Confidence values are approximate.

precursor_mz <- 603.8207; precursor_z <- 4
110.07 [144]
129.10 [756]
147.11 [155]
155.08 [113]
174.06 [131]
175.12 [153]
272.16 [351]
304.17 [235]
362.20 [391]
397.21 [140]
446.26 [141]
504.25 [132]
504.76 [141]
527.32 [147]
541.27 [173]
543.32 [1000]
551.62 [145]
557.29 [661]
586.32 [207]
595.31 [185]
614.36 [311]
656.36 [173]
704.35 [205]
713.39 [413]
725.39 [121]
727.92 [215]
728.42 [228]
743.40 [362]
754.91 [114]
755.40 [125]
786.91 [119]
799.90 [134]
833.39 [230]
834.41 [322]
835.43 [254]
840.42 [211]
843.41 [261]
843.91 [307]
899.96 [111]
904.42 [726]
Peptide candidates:
- KIIGDESPM(ox)TARPADSLAPGLEK, probability 99%
Mods: oxidation on M9
Formula: C103H174N28O36S
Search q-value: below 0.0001
Protein match: Acetyl-CoA carboxylase (DEACI_2500, A0A8S0WGS3)
Protein positions: 387-409
Organism: Acididesulfobacillus acetoxydans
Precursor neutral mass: 2411.254 Da
Order taken from the database: K1-D5, T10-D15, G20-E22
Peak annotations:
110.07 [144] ?
129.10 [756] y1-H2O
147.11 [155] y1
155.08 [113] int(PG)
174.06 [131] ?
175.12 [153] ?
272.16 [351] y5++
304.17 [235] ?
362.20 [391] ?
397.21 [140] int(PGLE)
446.26 [141] y4
504.25 [132] ?
504.76 [141] ?
527.32 [147] b5
541.27 [173] ?
543.32 [1000] y5
551.62 [145] ?
557.29 [661] y16+++
586.32 [207] ?
595.31 [185] ?
614.36 [311] y6
656.36 [173] b6
704.35 [205] ?
713.39 [413] y14++
725.39 [121] b7-H2O
727.92 [215] ?
728.42 [228] ?
743.40 [362] b7
754.91 [114] y15-CH4SO++
755.40 [125] ?
786.91 [119] y15++
799.90 [134] b15++
833.39 [230] ?
834.41 [322] b16-H2O++
835.43 [254] y16++
840.42 [211] ?
843.41 [261] b16++
843.91 [307] b16++ iso1
899.96 [111] b17++
904.42 [726] ?

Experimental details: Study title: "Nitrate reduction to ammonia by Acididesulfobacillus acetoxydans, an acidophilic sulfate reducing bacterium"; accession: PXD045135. Derived from Acididesulfobacillus acetoxydans. Recorded for this sample: strain: DSM 29876; material: cells; medium: anoxic basal medium with glycerol and yeast extract; time: mid-exponential phase; treatment: sulfate as electron acceptor (20 mM sulfate). Proteolysis: trypsin. MS2 spectra: HCD, acquired on Orbitrap Exploris 480.